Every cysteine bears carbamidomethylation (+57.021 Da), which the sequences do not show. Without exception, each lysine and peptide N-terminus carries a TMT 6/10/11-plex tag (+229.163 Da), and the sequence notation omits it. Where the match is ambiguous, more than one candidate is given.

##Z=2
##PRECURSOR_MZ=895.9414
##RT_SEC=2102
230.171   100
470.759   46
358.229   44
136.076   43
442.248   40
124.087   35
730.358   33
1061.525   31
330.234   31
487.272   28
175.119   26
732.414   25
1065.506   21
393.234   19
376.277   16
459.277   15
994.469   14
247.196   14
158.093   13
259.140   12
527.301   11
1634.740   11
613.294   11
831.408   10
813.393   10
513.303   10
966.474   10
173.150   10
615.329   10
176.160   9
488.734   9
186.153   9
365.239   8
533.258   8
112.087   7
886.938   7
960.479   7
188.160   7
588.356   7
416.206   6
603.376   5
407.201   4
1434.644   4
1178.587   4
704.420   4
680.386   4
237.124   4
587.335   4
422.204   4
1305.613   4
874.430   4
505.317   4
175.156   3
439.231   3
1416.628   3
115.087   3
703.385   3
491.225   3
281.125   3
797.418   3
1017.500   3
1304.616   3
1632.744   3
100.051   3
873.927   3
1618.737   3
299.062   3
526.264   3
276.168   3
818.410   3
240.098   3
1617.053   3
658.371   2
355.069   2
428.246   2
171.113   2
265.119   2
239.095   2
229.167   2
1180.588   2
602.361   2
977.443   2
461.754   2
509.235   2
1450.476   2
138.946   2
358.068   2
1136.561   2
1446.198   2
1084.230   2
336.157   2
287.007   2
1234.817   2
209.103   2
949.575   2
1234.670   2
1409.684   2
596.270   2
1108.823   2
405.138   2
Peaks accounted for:
175.119 y1
276.168 y2
439.231 y3
526.264 y4
613.294 y5
797.418 y7
960.479 y8
1061.525 y9
1304.616 y11
358.229 b1
487.272 b2
615.329 b3
730.358 b4
831.408 b5
994.469 b6
1065.506 b7
1178.587 b8
158.093 y1-NH3
259.140 y2-NH3
422.204 y3-NH3
509.235 y4-NH3
596.270 y5-NH3
1416.628 y12-NH3
813.393 b5-H2O
977.443 b6-NH3
330.234 a1
459.277 a2
587.335 a3
966.474 a6
886.938 parent-H2O++
237.124 internal TY-CO
265.119 internal TY
336.157 internal TYA
112.087 Imm-R-NH3
136.076 Imm-Y
230.171 tag ion
1305.613 y11 isotope
Proposed peptide: QEQDTYALSSYTR
Probability correct: 99%
Close rivals: -
Modified residues: only the fixed ones
Theoretical neutral mass: 1789.8685 Da
Mass error: -0.2 ppm
Bond coverage: 12 of 12
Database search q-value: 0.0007
Protein: Acetyl-CoA acetyltransferase, mitochondrial (Acat1, Q8QZT1)
Residues: 206-218
Organism: Mus musculus
Precursor neutral mass: 1789.868 Da

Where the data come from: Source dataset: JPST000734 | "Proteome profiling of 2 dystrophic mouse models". Species sampled: Mus musculus. Experimental condition: strain: C57BL/6 background; material: tibialis anterior muscle; health: mixed: healthy and Duchenne muscular dystrophy models; time: 80 weeks of age; multiplexed genotypes: wild type, mdx, mdx52 (3 mice each); fraction: IEF fraction 43. Enzyme used for proteolysis: trypsin. MS2 spectra: HCD, acquired on Q Exactive.